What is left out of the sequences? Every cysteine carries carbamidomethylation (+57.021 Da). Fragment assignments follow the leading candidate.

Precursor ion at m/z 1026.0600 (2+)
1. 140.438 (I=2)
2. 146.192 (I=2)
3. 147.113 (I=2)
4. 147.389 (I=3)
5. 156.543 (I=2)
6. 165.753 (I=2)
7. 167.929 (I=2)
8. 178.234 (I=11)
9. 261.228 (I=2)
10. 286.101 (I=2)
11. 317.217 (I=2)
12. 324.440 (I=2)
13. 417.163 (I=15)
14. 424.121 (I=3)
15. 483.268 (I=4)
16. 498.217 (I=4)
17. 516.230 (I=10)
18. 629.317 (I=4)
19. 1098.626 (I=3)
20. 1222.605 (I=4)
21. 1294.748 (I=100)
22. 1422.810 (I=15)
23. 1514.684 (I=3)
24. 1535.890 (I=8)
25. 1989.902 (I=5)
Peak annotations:
417.163,b4
483.268,y4
498.217,b5-H2O
516.230,b5
629.317,b6
1098.626,y10
1294.748,y12
1422.810,y13
1535.890,y14
Best hit: TDAEVLQPVATTTIKPNPR, probability 90%
PTMs: none; Intensity explained: 77%; Backbone bonds with an ion: 6 of 18; Organism: Trichoplusia ni; Observed mass: 2050.105 Da; Peptide ends: one end was not made by the enzyme; Stretches of unproven order: T1-E4, P8-V9, A10-K15, P16-R19

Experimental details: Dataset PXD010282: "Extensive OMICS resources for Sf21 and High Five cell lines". Species in the dataset: Spodoptera frugiperda and Trichoplusia ni. Sample conditions: strain: High Five; material: cells; extract: tryptic peptides, high pH reversed-phase prefractionated; method: MaxQuant Andromeda peak list, HCD FTMS. Digestion of the proteins employed trypsin. The software merged each recognised isotope cluster into one peak at charge 1.